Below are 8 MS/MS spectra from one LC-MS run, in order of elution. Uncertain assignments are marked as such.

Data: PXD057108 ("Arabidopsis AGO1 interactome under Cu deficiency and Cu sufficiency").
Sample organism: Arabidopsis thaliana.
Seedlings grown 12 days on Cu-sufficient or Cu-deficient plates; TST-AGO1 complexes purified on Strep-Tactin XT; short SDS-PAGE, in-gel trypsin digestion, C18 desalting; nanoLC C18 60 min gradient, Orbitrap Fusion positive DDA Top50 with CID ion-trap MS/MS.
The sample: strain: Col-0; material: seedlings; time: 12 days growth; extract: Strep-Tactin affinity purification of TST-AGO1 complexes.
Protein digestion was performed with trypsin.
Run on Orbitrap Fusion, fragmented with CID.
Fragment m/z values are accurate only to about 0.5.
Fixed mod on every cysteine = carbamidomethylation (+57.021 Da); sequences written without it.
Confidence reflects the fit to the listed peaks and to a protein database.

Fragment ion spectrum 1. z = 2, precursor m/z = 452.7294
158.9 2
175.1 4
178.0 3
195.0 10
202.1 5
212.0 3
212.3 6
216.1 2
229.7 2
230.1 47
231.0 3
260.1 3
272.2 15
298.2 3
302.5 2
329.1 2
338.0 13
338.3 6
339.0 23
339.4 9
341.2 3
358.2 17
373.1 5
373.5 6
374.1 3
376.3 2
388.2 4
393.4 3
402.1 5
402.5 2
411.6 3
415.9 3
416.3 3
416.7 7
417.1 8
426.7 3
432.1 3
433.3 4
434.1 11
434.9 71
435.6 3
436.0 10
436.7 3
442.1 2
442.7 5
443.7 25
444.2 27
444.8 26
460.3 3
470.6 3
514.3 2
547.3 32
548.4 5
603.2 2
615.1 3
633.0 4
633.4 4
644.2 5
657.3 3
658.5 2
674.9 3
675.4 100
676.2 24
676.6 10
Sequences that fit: {"TQQSSTPR": "near certain"}
Modified residues: none; Precursor neutral mass: 903.444 Da; Order not shown by the fragments: T1-Q2
Fragment assignments:
675.4  y6
230.1  b2
547.3  y5
443.7  parent-H2O++
676.2  y6 isotope
358.2  b3
272.2  y2
212.3  b2-H2O
373.1  y3
202.1  a2
548.4  y5 isotope
175.1  y1
633.4  b6
460.3  y4
341.2  b3-NH3
657.3  y6-H2O
514.3  b5-H2O

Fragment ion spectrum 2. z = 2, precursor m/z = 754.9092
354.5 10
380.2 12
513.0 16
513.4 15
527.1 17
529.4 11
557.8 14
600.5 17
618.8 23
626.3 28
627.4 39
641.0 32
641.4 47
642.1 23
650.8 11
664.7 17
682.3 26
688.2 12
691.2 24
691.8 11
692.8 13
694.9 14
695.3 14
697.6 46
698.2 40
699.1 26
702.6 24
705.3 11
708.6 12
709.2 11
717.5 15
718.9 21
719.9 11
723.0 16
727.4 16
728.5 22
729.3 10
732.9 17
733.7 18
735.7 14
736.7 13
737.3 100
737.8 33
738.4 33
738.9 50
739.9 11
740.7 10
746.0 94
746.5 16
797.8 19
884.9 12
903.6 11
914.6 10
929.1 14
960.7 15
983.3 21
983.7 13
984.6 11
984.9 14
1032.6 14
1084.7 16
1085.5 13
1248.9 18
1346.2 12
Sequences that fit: {"IRQQVSTAVTYDK": "very likely"}
Modified residues: none; Precursor neutral mass: 1507.804 Da; Order not shown by the fragments: R2-K13
Fragment assignments:
746.0  parent-H2O++
698.2  y12++
983.3  y9 or b9
695.3  b6-NH3
380.2  b3-H2O

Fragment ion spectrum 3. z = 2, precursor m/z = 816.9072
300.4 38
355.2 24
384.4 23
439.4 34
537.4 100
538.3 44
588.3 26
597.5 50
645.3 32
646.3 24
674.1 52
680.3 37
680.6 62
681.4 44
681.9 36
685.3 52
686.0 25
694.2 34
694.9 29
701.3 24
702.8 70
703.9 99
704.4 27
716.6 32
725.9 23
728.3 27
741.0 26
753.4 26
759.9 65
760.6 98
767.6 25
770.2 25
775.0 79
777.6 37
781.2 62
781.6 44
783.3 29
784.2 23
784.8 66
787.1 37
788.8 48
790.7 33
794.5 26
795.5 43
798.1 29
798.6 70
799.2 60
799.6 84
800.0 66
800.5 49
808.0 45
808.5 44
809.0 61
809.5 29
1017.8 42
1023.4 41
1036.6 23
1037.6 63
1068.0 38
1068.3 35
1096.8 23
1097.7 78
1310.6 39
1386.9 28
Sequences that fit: {"TREPLPESADAYQR": "toss-up"}
Precursor neutral mass: 1631.800 Da
Fragment assignments:
537.4  y4
597.5  b5
808.0  parent-H2O++
538.3  y4 isotope
1036.6  y9

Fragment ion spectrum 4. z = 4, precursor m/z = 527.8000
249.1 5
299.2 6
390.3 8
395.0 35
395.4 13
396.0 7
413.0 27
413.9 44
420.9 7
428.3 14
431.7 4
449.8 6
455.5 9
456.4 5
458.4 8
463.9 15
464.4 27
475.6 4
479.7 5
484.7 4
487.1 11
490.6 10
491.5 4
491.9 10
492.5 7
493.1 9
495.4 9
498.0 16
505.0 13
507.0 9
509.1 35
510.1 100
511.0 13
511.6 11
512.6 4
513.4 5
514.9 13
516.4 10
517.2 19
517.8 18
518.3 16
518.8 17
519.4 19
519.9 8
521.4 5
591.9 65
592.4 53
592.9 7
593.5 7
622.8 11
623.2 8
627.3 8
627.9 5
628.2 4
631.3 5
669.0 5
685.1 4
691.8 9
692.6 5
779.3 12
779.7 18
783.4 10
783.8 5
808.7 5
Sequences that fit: {"NQKLLEEAPSPALTAELRK": "very likely"}
Modified residues: none; Precursor neutral mass: 2107.171 Da; Order not shown by the fragments: N1-E6, P9-K19
Fragment assignments:
591.9  y11++
395.0  y11+++
463.9  b8++
428.3  b7++
691.8  y13++
627.3  y12++

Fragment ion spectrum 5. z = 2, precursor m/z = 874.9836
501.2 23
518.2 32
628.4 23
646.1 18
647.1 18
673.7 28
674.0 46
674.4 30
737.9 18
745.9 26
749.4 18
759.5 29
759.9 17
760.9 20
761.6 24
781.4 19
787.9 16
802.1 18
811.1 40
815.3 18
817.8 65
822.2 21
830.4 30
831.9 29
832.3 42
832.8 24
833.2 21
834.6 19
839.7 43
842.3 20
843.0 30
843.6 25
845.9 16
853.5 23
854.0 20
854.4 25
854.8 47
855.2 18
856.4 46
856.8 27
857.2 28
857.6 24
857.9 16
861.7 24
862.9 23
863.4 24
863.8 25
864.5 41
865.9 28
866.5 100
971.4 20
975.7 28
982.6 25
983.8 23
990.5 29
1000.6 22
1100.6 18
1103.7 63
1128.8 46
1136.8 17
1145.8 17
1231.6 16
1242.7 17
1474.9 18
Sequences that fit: {"SSLDAFKQILKNEGAK": "near certain"}
Modified residues: none; Precursor neutral mass: 1747.953 Da; Order not shown by the fragments: S1-D4, A5-F6, Q8-I9, N12-E13, G14-A15
Fragment assignments:
1103.7  b10
1128.8  y10
674.0  y12++
518.2  y5
759.5  y7
990.5  b9
865.9  parent-H2O++
982.6  y9-H2O
628.4  y6-H2O
1000.6  y9
749.4  b7
802.1  b15++
1474.9  b13

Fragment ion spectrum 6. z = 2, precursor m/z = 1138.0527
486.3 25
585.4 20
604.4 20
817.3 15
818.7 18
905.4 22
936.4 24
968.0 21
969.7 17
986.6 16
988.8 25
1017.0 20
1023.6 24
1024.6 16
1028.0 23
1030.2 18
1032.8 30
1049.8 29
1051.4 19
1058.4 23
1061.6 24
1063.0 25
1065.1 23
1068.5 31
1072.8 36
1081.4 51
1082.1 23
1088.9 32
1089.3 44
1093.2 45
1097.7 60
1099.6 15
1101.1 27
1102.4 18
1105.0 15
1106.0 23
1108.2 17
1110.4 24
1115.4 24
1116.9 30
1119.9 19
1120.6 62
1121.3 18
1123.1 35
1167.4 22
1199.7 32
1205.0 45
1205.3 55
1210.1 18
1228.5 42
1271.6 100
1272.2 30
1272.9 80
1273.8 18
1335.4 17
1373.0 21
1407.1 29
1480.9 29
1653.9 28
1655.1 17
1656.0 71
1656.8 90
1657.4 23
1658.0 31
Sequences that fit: {"QM(ox)SGTVPSSIPVSYGSFQGTTK": "toss-up"}
Precursor neutral mass: 2274.091 Da
Fragment assignments:
1271.6  y12
1656.8  y16 isotope
1656.0  y16
986.6  b10-H2O

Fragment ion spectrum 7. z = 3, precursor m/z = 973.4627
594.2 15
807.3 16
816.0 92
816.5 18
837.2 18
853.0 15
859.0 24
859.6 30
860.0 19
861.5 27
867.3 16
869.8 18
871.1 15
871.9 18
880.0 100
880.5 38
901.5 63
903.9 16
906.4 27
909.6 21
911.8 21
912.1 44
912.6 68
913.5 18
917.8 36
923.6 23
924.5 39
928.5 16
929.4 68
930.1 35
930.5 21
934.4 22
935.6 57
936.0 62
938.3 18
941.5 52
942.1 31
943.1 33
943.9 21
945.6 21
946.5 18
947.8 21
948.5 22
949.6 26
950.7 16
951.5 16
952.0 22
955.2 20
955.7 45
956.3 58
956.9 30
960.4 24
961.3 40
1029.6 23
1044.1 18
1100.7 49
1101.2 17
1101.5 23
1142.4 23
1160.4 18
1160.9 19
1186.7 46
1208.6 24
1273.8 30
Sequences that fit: {"DSSTNTLNDLVKPMESPEVAENGVSER": "very likely"}
Modified residues: none; Precursor neutral mass: 2917.366 Da; Order not shown by the fragments: S2-L7, N8-D9, P13-E15, P17-E18, A20-R27
Fragment assignments:
880.0  y16++
816.0  y15++
929.4  y17++
935.6  y26+++
1100.7  y20++
1186.7  y11
1273.8  y12
861.5  y8
960.4  y9
1029.6  b19++
948.5  b9
867.3  b16++

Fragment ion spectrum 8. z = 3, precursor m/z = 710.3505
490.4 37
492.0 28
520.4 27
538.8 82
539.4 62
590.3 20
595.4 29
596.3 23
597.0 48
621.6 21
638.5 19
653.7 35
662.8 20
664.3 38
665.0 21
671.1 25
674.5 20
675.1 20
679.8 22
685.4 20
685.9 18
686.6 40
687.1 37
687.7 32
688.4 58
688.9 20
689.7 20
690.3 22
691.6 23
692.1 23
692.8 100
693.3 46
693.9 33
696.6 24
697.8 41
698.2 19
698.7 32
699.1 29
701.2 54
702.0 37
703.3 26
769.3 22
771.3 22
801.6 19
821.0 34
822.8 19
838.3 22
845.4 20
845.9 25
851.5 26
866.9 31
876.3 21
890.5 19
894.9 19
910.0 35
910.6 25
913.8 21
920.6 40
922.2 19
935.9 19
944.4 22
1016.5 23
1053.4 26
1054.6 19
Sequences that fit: {"MKPELCFFPQYVVPSMR": "very likely"}
Modified residues: only the fixed ones; Precursor neutral mass: 2128.030 Da; Order not shown by the fragments: M1-C6, P9-Q10, V12-R17
Fragment assignments:
538.8  y9++
688.4  y6
490.4  y4 or y8++
851.5  y7
1053.4  b8
685.9  y11++